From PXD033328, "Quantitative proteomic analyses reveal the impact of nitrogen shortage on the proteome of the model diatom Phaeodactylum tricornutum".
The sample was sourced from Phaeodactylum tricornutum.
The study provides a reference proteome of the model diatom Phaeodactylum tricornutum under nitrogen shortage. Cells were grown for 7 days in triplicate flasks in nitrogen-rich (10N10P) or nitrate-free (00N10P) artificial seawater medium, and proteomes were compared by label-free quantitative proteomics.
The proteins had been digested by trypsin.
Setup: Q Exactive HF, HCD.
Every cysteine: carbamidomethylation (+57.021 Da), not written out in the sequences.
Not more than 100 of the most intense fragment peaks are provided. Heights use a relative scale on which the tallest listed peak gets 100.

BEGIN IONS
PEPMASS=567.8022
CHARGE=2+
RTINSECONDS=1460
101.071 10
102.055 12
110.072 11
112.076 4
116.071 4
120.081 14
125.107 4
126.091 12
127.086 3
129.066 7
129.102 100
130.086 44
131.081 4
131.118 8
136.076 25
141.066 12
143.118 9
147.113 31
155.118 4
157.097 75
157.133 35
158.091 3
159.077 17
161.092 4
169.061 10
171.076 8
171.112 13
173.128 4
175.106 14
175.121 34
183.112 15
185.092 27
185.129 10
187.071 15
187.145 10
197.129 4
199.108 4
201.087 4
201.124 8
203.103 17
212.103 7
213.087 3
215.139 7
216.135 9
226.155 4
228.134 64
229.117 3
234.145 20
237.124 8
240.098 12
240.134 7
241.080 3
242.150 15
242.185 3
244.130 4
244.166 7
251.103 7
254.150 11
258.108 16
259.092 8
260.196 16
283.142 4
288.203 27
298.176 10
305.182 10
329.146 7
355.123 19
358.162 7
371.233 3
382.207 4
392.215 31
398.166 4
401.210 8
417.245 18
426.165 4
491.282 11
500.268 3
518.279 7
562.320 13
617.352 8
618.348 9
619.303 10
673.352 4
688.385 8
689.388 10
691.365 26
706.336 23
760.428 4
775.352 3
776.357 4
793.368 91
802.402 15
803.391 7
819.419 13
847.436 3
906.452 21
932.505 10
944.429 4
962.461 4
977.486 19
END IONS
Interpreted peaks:
- immonium Q, 101.071
- immonium E, 102.055
- y1-H2O+, 129.102
- y1-NH3+, 130.086
- y1+, 147.113
- a2+, 175.106
- b2-H2O+, 185.092
- b2+, 203.103
- y2-H2O+, 216.135
- y2+, 234.145
- b3-H2O+, 298.176
- y3+, 305.182
- internal-QEA, 329.146
- y4+, 392.215
- y8-H2O++, 401.210
- y5+, 491.282
- y6+, 562.320
- y7-H2O+, 673.352
- y7+, 691.365
- y8-NH3+, 802.402
- y8+, 819.419
- y9+, 932.505
Peptide matches:
1) TTLQEAVSASK, secure, 99%
Chemical formula: C47H83N13O19 | Theoretical neutral mass: 1133.5928 Da | Precursor mass error: -2.6 ppm | Cleavages seen: 9 of 10 | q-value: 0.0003 | From protein: Uncharacterized protein (PTTT1_LOCUS21176, A0A8J9S4J6) | Order not fixed by the main ion series: none
Apparently also in the isolation window: EGADAAVEEIK (2+, m/z 566.28): b2+ 187.071, b3+ 258.108, y2+ 260.196, y4+ 518.279, y5+ 617.352, y6+ 688.385